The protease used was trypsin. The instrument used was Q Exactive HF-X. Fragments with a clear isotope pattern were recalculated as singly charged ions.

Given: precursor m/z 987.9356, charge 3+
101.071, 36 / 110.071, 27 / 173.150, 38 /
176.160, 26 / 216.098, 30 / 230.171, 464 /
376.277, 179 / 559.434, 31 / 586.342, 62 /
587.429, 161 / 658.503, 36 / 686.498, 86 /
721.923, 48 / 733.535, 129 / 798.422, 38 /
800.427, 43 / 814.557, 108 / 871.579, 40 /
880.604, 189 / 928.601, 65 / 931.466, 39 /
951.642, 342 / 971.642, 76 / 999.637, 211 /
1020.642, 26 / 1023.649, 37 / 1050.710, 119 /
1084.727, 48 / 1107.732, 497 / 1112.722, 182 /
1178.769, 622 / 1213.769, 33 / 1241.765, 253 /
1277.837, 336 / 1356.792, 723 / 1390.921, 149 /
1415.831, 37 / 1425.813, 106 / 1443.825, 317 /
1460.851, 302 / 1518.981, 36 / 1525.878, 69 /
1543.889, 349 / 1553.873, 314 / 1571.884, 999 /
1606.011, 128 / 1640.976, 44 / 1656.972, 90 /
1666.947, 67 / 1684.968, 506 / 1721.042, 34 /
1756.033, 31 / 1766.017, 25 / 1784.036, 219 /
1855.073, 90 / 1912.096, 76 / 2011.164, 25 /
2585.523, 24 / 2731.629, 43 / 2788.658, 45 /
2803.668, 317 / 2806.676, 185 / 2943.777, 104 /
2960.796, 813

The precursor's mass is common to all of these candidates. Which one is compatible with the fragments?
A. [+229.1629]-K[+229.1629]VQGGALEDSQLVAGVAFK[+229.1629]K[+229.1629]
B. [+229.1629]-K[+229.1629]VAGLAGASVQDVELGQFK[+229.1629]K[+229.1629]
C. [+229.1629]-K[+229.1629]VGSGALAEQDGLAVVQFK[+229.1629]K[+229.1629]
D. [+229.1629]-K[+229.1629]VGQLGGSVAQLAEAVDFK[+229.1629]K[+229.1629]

A, peptide [+229.1629]-K[+229.1629]VQGGALEDSQLVAGVAFK[+229.1629]K[+229.1629].

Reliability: 99%
Fragment matches: 101.071: imm(Q), 216.098: internal SQ, 230.171: intact tag, 376.277: y1, 559.434: a1, 587.429: b1, 658.503: a2, 686.498: b2, 733.535: y2, 814.557: b3, 871.579: b4, 880.604: y3, 928.601: b5, 951.642: y4, 971.642: a6, 999.637: b6, 1050.710: y5, 1084.727: a7, 1107.732: y6, 1112.722: b7, 1178.769: y7, 1213.769: a8, 1241.765: b8, 1277.837: y8, 1356.792: b9, 1390.921: y9, 1415.831: a10, 1425.813: b10-H2O, 1443.825: b10, 1518.981: y10, 1543.889: a11, 1553.873: b11-H2O, 1571.884: b11, 1606.011: y11, 1656.972: a12, 1666.947: b12-H2O, 1684.968: b12, 1721.042: y12, 1756.033: a13, 1766.017: b13-H2O, 1784.036: b13, 1855.073: b14, 1912.096: b15, 2011.164: b16